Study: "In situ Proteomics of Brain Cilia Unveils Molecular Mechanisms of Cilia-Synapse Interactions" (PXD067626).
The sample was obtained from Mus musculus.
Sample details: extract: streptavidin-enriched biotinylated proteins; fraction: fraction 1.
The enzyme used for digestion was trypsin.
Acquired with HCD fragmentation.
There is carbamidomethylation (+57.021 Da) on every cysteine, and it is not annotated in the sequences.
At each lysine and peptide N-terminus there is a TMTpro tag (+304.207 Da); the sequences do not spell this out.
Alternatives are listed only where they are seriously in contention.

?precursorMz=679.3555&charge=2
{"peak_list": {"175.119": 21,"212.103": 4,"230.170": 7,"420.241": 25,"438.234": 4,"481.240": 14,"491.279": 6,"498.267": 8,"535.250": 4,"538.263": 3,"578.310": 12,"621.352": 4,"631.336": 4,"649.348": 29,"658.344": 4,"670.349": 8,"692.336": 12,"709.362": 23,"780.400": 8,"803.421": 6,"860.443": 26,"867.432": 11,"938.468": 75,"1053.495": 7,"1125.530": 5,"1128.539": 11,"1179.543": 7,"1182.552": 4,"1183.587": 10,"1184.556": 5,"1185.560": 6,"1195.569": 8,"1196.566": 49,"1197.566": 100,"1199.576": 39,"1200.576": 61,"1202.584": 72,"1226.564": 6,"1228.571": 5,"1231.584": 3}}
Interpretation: DASAPGGPPER
Certainty: 0.99
Formula: C51[13C]7H93N15[15N]2O20 | Precursor error: +0.5 ppm | Bonds covered: 7 of 10 | From protein: Endoplasmic reticulum junction formation protein lunapark (Lnpk, Q7TQ95) | Position in protein: 200-210 | Order taken from the database: P5-G6, P8-E10
Peak assignments: {"y10": 938.468, "b4": 649.348, "b7": 860.443, "b1": 420.241, "y7": 709.362, "y1": 175.119, "y4-NH3": 481.240, "y7-NH3": 692.336, "b3": 578.310, "y9": 867.432, "b10": 1183.587, "prec-H2O^2": 670.349, "y8": 780.400, "y4": 498.267, "b6": 803.421, "b2": 491.279, "b4-H2O": 631.336, "a4": 621.352, "internal PGG": 212.103, "internal PGGPPE": 535.250, "y5-NH3": 538.263}